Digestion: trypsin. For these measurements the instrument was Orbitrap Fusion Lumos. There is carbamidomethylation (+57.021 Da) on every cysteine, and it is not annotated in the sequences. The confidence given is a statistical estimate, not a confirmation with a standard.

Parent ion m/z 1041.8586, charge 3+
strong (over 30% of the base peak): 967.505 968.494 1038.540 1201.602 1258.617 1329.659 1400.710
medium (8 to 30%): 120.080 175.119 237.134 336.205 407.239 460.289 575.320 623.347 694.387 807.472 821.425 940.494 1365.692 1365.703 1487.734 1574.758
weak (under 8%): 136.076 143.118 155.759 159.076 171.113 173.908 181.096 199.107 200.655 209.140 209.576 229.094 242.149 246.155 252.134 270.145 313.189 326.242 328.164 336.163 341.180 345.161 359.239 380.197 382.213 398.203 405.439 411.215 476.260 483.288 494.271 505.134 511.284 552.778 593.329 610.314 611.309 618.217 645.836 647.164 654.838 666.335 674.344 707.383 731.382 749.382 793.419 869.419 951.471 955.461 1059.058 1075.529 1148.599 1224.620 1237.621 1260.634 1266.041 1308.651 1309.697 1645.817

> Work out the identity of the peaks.
175.119 y1; 246.155 y2; 359.239 y3; 460.289 y4; 623.347 y5; 694.387 y6; 807.472 y7; 967.505 y8; 1038.540 y9; 1201.602 y10; 1258.617 y11; 1329.659 y12; 1400.710 y13; 1487.734 y14; 1574.758 y15; 237.134 b2; 336.205 b3; 407.239 b4; 494.271 b5; 707.383 b7; 821.425 b8; 411.215 b8²⁺; 968.494 b9; 1237.621 b12; 1308.651 b13; 654.838 b13²⁺; 1365.692 b14; 476.260 b5-H2O; 951.471 b9-NH3; 610.314 b12-H2O²⁺; 645.836 b13-H2O²⁺; 674.344 b14-H2O²⁺; 731.382 b15-NH3²⁺; 209.140 a2; 940.494 a9; 143.118 int VA-CO; 159.076 int AS; 171.113 int VA; 181.096 int PT-H2O; 199.107 int PT; 229.094 int NN; 242.149 int AGL; 252.134 int PTA-H2O; 270.145 int PTA; 313.189 int AAGL; 328.164 int VNN; 341.180 int PTAA; 345.161 int ACL; 398.203 int PTAAG; 511.284 int PTAAGL; 120.080 imm F; 136.076 imm Y

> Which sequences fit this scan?
VHVASVNNFPTAAGLASSAAGYACLAYTLAR
Confidence: 99%
Alternatives: -

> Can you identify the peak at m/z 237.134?
At m/z 237.134: b2, corresponding to the first 2 residues (VH), charge 1+.

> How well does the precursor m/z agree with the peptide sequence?
Error in ppm: -2.2 (calculated m/z 1041.8609).